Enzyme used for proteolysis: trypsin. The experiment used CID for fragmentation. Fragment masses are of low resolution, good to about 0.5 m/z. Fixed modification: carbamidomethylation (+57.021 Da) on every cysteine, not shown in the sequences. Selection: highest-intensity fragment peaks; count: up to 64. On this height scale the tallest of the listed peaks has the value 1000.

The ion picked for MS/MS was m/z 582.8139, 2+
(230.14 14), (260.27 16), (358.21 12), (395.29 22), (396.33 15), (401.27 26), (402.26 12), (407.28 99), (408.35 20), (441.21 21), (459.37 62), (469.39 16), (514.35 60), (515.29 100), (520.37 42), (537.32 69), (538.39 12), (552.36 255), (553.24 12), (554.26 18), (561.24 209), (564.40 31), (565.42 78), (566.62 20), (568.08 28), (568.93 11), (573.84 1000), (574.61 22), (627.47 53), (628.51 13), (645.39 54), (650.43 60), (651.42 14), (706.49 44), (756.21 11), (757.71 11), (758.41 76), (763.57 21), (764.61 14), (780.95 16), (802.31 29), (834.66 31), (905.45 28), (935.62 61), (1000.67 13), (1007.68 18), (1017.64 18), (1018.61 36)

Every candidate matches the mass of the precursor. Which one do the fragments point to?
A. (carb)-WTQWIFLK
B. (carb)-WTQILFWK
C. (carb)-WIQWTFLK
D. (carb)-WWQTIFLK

Selected: A, (carb)-WTQWIFLK. For the b and y ions, the match counts are 12 for A, 6 for B, 7 for C and 9 for D.

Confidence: high, 90%
Peak identities: 260.27 y2, 407.28 y3, 408.35 y3 13C, 441.21 b3-H2O, 520.37 y4, 573.84 precursor-H2O^2+, 627.47 b4-H2O, 628.51 b4-H2O 13C, 645.39 b4, 706.49 y5, 758.41 b5, 834.66 y6, 905.45 b6, 935.62 y7, 1018.61 b7